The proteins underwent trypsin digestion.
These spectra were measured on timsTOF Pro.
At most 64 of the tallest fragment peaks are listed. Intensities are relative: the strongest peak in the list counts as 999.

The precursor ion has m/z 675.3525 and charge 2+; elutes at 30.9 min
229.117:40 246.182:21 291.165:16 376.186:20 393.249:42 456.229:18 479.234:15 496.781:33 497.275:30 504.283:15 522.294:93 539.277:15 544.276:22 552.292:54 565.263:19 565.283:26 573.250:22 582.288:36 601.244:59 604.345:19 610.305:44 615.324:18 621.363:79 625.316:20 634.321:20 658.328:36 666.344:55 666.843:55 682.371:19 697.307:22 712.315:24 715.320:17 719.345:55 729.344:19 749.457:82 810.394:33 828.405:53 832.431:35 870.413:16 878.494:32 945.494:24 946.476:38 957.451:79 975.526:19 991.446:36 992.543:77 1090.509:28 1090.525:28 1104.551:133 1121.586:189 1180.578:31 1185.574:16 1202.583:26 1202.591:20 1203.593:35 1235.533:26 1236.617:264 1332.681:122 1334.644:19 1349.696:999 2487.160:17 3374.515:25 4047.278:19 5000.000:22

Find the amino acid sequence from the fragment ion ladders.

For the precursor at m/z 675.3525 in charge state 2+, the neutral mass is 1348.690 Da.

y fragments, read from the C-terminus, starting with one water and one proton (19.018):
y2 246.182: +227.164 = possibly K + V (order not shown)
y3 393.249: +147.067 = F
y4 522.294: +129.045 = E
y5 621.363: +99.069 = V
y6 749.457: +128.094 = K
y7 878.494: +129.037 = E
y8 992.543: +114.049 = N
y9 1121.586: +129.043 = E
y10 1236.617: +115.031 = D
MH+ - last y ion: 113.08 = L/I

Beginning at a proton (1.007), read the b ions from the N-terminus:
b2 229.117: +228.110 = possibly D + L/I, or E + V, or M + P (order not shown)
b 601.244: +372.127 = a gap, left open
b 729.344: +128.100 = K
b 828.405: +99.061 = V
b 957.451: +129.046 = E
b 1203.593: +246.142 = possibly F + V (order not shown)
Difference between MH+ less water and the last b ion: 128.09 = K

Between the cleavages of b 1203.593 and y 246.182, by the precursor mass: 99.07 = V

The peptide that matches is LDENEKVEFVK, with a calculated mass of 1348.687 Da. The steps do not tell L from I, so the letters chosen there are not shown by the ladders.

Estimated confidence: very strong
Fragment annotation:
246.182,y2
393.249,y3
522.294,y4
621.363,y5
749.457,y6
878.494,y7
992.543,y8
496.781,y8++
1121.586,y9
1236.617,y10
229.117,b2
601.244,b5
729.344,b6
828.405,b7
957.451,b8
479.234,b8++
1203.593,b10
504.283,y4-H2O
604.345,y5-NH3
975.526,y8-NH3
1104.551,y9-NH3
552.292,y9-H2O++
610.305,y10-NH3++
712.315,b6-NH3
810.394,b7-H2O
1185.574,b10-H2O
573.250,a5
666.344,p-H2O++
666.843,p-NH3++
1349.696,p
376.186,int. VEF